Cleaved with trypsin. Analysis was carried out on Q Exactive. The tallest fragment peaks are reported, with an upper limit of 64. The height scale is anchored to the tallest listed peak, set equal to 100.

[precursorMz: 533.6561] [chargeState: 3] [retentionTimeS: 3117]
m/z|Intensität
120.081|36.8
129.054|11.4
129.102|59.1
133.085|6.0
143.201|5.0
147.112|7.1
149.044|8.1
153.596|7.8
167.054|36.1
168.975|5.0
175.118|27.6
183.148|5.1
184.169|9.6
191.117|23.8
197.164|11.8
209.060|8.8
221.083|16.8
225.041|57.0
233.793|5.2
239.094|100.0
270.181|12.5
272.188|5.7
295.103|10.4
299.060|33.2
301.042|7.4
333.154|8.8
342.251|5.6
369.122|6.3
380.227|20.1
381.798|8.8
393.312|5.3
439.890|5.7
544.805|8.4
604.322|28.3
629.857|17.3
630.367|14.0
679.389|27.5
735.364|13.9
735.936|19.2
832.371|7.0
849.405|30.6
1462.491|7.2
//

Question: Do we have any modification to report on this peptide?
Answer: Negative.

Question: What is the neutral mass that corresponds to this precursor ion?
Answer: The neutral mass is 1597.946 Da, from (m/z − 1.00728) × 3.

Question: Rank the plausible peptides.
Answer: KLVGILTDTDIVRR
Conf.: 0.99

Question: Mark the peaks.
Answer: 175.118 y1; 272.188 y4^2+; 380.227 y6^2+; 544.805 y9^2+; 629.857 y11^2+; 679.389 y12^2+; 735.936 y13^2+